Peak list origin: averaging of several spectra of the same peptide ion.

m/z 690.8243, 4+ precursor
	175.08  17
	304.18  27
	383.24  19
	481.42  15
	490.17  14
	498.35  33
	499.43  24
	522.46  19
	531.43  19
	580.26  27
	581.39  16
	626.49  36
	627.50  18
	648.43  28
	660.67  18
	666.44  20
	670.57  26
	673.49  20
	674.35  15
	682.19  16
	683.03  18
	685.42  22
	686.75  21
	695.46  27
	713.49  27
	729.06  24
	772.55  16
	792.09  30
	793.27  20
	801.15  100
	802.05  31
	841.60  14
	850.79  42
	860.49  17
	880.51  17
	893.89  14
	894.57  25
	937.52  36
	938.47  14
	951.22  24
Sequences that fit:
  RLIDQSM[Oxidation]NSVGSHSGTHGSNVFEER | 99%
Elemental formula: C112H178N38O42S; Explained intensity: 70%; Cleavages seen: 16 of 24; Order not shown by the fragments: R1-I3, S14-H17, S19-V21, F22-E23
Marked peaks:
ion	m/z
y1	175.08
y2	304.18
b3	383.24
b13^3 or b4-17	481.42
b4	498.35
b9^2	531.43
y4	580.26
b5	626.49
b5 M+1	627.50
y12^2	660.67
a6	685.42
p-18^4	686.75
b6-18	695.46
b6	713.49
y13^2	729.06
y14^2	772.55
y15-18^2	792.09
y15^2	801.15
y16-18^2	841.60
y16^2	850.79
b7	860.49
y7	880.51
y17^2	893.89
y8	937.52
y8 M+1	938.47
y18^2	951.22

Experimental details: In terms of species, the sample is from Zea mays. Acquired with HCD fragmentation. Fragment masses are of low resolution, good to about 0.5 m/z.